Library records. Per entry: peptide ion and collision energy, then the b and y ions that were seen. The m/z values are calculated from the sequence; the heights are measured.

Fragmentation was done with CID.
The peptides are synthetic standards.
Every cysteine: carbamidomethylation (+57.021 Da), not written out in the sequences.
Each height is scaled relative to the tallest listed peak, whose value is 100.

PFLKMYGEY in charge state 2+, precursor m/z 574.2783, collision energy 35
182.081; 22 y1
245.128; 36 b2
311.124; 3 y2
358.213; 16 b3
368.145; 5 y3
390.709; 1 b6^2+
419.220; 4 b7^2+
452.218; 4 y7^2+
483.741; 60 b8^2+
486.307; 9 b4
531.209; 12 y4
617.348; 11 b5
662.249; 8 y5
780.411; 28 b6
790.344; 32 y6
837.433; 23 b7
903.428; 100 y7
966.475; 65 b8
1050.496; 22 y8

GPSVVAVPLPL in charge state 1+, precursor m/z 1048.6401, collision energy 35
439.292; 17 y4
440.250; 3 b5
511.287; 11 b6
538.360; 6 y5
609.397; 6 y6
610.356; 100 b7
707.409; 4 b8
708.465; 1 y7
820.493; 91 b9
917.545; 5 b10

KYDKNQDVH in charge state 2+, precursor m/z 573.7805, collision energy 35
255.145; 53 y2
292.166; 10 b2
370.172; 8 y3
370.688; 3 y6^2+
389.198; 2 b6^2+
407.193; 13 b3
428.201; 3 y7^2+
496.246; 46 b8^2+
498.231; 20 y4
509.733; 42 y8^2+
535.287; 9 b4
612.274; 11 y5
740.369; 25 y6
855.396; 32 y7
892.416; 100 b7
991.484; 85 b8
1018.459; 26 y8